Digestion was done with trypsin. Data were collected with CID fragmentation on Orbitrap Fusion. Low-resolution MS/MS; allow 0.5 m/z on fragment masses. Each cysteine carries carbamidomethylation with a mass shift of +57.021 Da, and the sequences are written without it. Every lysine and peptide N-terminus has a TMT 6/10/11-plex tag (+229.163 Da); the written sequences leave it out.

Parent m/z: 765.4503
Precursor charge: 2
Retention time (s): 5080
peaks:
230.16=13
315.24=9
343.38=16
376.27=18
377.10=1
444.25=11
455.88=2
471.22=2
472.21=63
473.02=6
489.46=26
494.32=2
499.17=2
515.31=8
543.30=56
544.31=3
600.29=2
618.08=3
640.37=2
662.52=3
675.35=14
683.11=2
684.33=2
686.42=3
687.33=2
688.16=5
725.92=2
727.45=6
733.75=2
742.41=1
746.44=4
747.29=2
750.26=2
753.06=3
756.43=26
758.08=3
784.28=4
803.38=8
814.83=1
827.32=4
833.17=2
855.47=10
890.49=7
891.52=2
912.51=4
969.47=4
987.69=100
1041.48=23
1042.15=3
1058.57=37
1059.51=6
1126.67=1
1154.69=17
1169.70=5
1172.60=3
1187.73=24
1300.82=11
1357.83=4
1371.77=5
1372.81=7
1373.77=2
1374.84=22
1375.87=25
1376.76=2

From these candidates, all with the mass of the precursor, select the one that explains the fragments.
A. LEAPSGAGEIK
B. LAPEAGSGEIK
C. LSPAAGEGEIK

A

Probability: 99%
Peaks accounted for:
  987.69 y8
  472.21 b2
  543.30 b3
  1058.57 y9
  756.43 precursor-H2O++
  489.46 y2
  1187.73 y10
  1041.48 b9
  376.27 y1
  1154.69 b10
  343.38 b1
  675.35 y4
  444.25 a2
  855.47 b7
  315.24 a1
  803.38 y6
  515.31 a3
  890.49 y7
  473.02 b2 iso1
  727.45 b5
  1059.51 y9 iso1
  1169.70 y10-H2O
  746.44 y5
  784.28 b6
  969.47 y8-H2O
  912.51 b8
  544.31 b3 iso1
  891.52 y7 iso1
  747.29 y5 iso1
  377.10 y1 iso1